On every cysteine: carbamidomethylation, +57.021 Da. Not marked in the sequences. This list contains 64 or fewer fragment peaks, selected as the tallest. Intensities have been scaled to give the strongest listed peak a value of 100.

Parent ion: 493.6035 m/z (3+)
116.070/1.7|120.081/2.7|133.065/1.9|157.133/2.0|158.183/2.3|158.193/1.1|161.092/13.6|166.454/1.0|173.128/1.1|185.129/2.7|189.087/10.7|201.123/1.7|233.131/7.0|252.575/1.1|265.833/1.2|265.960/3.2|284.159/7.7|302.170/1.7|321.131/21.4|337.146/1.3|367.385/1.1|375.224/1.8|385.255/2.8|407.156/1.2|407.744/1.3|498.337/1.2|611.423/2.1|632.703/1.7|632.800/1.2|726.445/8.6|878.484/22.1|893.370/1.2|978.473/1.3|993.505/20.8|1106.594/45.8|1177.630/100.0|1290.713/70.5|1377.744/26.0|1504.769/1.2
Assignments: y(11) at 1290.713 | y(12) +S at 1377.744 | b(2) +TS at 189.087 | a(2) at 161.092 | immonium F at 120.081
Proposed peptide: TSEAQARKALFEK (prob. 60%)
Measured neutral mass: 1477.789 Da

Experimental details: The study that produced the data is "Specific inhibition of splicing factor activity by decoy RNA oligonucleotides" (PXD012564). Sample organism: Homo sapiens. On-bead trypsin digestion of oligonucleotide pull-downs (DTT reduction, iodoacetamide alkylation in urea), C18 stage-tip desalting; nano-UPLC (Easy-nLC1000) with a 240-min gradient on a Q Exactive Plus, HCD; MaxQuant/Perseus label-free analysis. Sample details: strain: HEK293; material: nuclear extract; extract: biotinylated RNA oligonucleotide pull-down. Proteins were subjected to digestion with trypsin. Fragment m/z values are singly charged equivalents where a charge could be assigned, and as recorded otherwise.